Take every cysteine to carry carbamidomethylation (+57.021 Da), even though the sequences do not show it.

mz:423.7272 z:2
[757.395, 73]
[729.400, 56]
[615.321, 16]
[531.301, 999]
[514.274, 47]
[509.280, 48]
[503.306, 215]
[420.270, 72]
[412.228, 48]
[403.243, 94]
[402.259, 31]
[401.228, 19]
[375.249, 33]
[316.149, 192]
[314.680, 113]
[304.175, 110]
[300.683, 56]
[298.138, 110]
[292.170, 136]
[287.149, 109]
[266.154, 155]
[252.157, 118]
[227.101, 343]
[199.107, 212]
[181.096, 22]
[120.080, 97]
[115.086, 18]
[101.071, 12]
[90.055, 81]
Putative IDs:
1) FRVQPEA [firm]
PTMs: none
From protein: Nitrilase/cyanide hydratase and apolipoprotein N-acyltransferase (MSMEG_3347, A0QXL6)
Position in protein: 259-265
Observed mass: 845.440 Da
Order not fixed by the main ion series: F1-R2
Labelled peaks:
y1: 90.055
imm(Q): 101.071
imm(F): 120.080
PE-CO internal: 199.107
PE internal: 227.101
b4^2: 266.154
b2-NH3: 287.149
y3-H2O: 298.138
b2: 304.175
b5^2: 314.680
y3: 316.149
a3: 375.249
b3: 403.243
a4: 503.306
b4-NH3: 514.274
b4: 531.301
a6: 729.400
b6: 757.395

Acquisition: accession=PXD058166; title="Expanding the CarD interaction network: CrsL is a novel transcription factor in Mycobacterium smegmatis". The sample comes from Mycolicibacterium smegmatis. The sample: material: cells; genotype: CarD-FLAG; treatment: anhydrotetracycline induction; dose: 1 ng/mL anhydrotetracycline; time: stationary phase (24 h); medium: Middlebrook 7H9 with 0.2% glycerol and 0.05% Tween 80; extract: anti-FLAG immunoprecipitation eluate. The digestion used trypsin. The mass spectrometer used was Orbitrap Fusion Lumos, with HCD as the fragmentation method.